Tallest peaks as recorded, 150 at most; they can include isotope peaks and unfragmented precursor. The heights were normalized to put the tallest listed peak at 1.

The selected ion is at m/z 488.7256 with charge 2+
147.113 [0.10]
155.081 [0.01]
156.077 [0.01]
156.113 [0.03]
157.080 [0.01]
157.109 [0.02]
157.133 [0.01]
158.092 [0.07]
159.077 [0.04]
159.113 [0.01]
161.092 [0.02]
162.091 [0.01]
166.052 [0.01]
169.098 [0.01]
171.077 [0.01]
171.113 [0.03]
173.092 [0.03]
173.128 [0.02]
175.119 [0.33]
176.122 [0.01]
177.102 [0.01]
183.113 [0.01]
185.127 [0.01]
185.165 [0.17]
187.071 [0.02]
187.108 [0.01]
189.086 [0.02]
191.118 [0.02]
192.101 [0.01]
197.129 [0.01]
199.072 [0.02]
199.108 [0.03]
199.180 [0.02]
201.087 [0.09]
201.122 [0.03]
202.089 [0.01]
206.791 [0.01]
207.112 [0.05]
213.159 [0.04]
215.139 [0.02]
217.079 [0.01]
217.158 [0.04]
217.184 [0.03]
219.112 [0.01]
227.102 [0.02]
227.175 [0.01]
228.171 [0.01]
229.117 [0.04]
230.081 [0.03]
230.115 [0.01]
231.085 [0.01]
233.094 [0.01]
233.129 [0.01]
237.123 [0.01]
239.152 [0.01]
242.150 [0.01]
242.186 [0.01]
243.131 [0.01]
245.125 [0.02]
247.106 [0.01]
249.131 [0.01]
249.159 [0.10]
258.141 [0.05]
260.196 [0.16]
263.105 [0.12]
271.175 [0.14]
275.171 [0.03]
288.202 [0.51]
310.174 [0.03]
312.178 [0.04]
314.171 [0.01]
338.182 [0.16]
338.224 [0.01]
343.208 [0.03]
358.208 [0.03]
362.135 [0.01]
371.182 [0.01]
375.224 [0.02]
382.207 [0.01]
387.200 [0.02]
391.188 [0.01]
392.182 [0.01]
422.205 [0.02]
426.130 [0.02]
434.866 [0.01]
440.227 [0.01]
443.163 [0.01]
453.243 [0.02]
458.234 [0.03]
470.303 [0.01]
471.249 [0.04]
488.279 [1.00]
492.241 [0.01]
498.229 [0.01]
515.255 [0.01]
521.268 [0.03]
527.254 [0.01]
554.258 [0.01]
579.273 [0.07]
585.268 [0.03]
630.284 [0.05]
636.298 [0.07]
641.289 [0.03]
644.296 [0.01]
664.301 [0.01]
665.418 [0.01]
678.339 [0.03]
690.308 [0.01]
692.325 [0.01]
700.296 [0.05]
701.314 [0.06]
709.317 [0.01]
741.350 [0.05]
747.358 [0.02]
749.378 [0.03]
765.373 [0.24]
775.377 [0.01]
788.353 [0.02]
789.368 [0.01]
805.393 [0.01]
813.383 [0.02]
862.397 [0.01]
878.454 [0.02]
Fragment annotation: y1 at 147.11; y2 at 275.17; y3 at 422.21; y4 at 585.27; y5 at 700.30; y6 at 813.38; b3 at 392.18; y2-17 at 258.14; y3-64 at 358.21; y4-64 at 521.27; y5-64 at 636.30; y6-64 at 749.38; a2 at 249.16
Peptide: YLDYM[+15.9949]QK 0.90
PTMs: oxidation on M5
Monoisotopic mass: 975.4372 Da
Error: -0.5 ppm
Share of listed intensity explained: 11%
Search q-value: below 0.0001
Protein match: Serine beta-lactamase-like protein LACTB, mitochondrial (LACTB, P83111)
Species: Homo sapiens
Measured neutral mass: 975.437 Da

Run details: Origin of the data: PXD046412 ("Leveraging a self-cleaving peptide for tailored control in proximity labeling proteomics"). Sample from Homo sapiens. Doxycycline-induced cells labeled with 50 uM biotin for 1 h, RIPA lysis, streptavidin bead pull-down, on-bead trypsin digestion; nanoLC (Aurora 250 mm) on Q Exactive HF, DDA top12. Experimental condition: material: cells; extract: streptavidin pull-down of biotinylated proteins. The peptides come from proteins digested with trypsin. Measured on Q Exactive HF. These are deconvoluted peaks, so an ion of higher charge, the precursor included, can appear at its 1+ m/z.